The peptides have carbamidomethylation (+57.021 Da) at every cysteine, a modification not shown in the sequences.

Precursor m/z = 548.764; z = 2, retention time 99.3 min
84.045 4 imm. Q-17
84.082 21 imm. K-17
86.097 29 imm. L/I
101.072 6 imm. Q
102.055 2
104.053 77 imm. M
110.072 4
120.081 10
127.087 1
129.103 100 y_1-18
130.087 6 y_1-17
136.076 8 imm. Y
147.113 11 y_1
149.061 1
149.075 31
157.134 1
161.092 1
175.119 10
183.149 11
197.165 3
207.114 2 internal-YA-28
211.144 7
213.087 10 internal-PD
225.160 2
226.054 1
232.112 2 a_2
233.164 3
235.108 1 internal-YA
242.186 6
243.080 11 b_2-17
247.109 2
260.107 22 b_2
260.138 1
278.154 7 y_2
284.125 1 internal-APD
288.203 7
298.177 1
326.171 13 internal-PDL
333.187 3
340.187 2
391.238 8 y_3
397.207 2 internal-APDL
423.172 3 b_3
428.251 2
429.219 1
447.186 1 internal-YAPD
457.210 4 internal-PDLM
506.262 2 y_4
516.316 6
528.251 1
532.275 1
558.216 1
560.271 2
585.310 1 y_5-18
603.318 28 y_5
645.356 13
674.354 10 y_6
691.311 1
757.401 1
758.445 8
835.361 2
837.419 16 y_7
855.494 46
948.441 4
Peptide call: MQYAPDLMK, probability 99%
Mods: none
Molecular formula: C48H77N11O14S2
Calculated monoisotopic mass: 1095.5093 Da
Explained intensity: 67%
Cleavages seen: 7 of 8
Taxon: Homo sapiens
Observed mass: 1095.513 Da
Order not shown by the fragments: M1-Q2

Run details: Sample: Homo sapiens. The peptides result from digestion with trypsin. Ion dissociation was performed by HCD.